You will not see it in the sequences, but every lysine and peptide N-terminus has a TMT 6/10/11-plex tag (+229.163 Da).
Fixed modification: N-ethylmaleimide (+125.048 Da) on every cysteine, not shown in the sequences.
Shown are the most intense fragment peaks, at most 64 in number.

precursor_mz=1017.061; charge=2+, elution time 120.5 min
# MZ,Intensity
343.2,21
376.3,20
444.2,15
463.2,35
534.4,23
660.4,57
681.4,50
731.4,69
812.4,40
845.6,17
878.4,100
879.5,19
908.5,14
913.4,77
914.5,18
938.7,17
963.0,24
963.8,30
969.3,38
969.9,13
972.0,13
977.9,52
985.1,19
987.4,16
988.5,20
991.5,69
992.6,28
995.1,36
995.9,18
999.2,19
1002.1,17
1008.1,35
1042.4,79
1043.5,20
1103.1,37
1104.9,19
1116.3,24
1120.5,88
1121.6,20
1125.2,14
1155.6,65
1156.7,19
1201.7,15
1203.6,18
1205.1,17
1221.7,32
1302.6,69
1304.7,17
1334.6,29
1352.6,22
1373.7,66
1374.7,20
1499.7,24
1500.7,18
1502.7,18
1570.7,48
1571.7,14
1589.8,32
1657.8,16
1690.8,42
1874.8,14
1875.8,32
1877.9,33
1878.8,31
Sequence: LTSEAFIETMFASK
Chance of being right: 0.99
Modifications: only the fixed ones | Calculated monoisotopic mass: 2032.0957 Da | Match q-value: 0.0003 | Protein match: Xaa-Pro aminopeptidase 3 (Xpnpep3, B7ZMP1) | Residues: 261-274 | Neutral mass: 2032.107 Da
Marked peaks: 878.4 b6 | 1120.5 b8 | 1042.4 y7 | 913.4 y6 | 1302.6 y9 | 991.5 b7 | 731.4 b5 | 1373.7 y10 | 1155.6 y8 | 660.4 b4 | 681.4 y4 | 1570.7 b12 | 1690.8 y13 | 812.4 y5 | 463.2 y2 | 1008.1 precursor-H2O 2+ | 1221.7 b9 | 1589.8 y12 | 1334.6 b10-H2O | 992.6 b7 isotope | 1499.7 b11 | 534.4 y3 | 1352.6 b10 | 343.2 b1 | 1374.7 y10 isotope | 1121.6 b8 isotope | 376.3 y1 | 1043.5 y7 isotope | 879.5 b6 isotope | 1156.7 y8 isotope | 914.5 y6 isotope | 1203.6 b9-H2O | 1502.7 y11 | 1500.7 b11 isotope | 1657.8 b13 | 444.2 b2

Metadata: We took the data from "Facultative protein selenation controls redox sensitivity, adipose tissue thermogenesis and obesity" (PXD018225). The sample under study is from Mus musculus. Tissue homogenized with TCEP and iodoacetamide or NEM alkylation, LysC/trypsin digestion, C18 SPE; nanoLC C18 180 min gradient, data-dependent MS/MS on Orbitrap (Fusion/Velos), some experiments with TMT SPS-MS3 quantitation. Digestion was done with trypsin. The peptide ions were fragmented by CID; the mass spectrometer was LTQ Orbitrap Velos. Low-resolution MS/MS; allow 0.5 m/z on fragment masses.